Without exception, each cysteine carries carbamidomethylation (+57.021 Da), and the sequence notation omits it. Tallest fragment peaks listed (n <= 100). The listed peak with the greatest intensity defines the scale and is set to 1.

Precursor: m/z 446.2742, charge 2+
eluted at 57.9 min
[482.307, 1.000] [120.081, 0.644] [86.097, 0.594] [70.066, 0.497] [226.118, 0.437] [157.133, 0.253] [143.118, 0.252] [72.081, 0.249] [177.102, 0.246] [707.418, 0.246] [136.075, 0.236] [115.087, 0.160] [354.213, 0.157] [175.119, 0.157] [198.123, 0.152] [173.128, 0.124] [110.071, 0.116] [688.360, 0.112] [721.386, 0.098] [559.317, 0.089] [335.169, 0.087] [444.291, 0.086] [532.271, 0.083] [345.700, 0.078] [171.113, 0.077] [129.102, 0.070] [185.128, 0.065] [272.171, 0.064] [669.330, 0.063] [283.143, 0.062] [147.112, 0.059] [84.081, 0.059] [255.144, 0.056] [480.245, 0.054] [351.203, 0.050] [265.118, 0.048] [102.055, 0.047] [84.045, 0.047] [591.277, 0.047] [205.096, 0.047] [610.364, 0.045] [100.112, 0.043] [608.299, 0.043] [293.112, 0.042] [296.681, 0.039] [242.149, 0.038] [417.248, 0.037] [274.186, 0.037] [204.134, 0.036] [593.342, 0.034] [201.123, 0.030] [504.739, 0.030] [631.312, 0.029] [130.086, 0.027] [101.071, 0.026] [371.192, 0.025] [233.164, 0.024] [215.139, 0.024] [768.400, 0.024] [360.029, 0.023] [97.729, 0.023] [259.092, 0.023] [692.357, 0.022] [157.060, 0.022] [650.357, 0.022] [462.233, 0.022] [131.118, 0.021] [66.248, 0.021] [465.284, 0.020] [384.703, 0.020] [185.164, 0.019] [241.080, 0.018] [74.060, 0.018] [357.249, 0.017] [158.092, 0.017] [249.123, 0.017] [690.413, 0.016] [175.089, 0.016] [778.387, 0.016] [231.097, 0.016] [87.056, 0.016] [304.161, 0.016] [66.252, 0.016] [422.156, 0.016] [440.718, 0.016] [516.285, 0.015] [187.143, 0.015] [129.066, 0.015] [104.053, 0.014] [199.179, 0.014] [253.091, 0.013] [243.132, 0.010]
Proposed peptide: ALPQPLPR
Confidence: 0.99
Competing matches: n/a
Precursor error: +0.1 ppm | Explained intensity: 41% | Bond coverage: 5 of 7 | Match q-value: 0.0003 | Source protein: 2-aminoethanethiol dioxygenase (Ado, Q6PDY2) | Neutral mass: 890.534 Da | Stretches of unproven order: A1-L2, P5-L6
Fragment assignments: 70.066 imm(P), 84.045 imm(Q-NH3), 86.097 imm(L/I), 101.071 imm(Q), 157.133 a2, 158.092 y1-NH3, 175.119 y1, 185.128 b2, 255.144 y2-NH3, 272.171 y2, 345.700 y6-NH3++, 354.213 y6++, 465.284 y4-NH3, 482.307 y4, 593.342 y5-NH3, 610.364 y5, 707.418 y6

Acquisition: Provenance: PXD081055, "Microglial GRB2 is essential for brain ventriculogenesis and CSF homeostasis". The sample was sourced from Mus musculus. The study asks how loss of the adaptor protein GRB2 in microglia affects brain development and cerebrospinal fluid homeostasis. Whole brains from control (Grb2 fl/fl) mice and hydrocephalic mice with microglia-specific Grb2 deletion (Cx3cr1-Cre Grb2 fl/fl) were compared by label-free proteomics. The sample: material: whole brain; genotype: wild type (Grb2 fl/fl control). Proteins were proteolysed with trypsin. Fragmentation was carried out by HCD, with Q Exactive Plus as the instrument.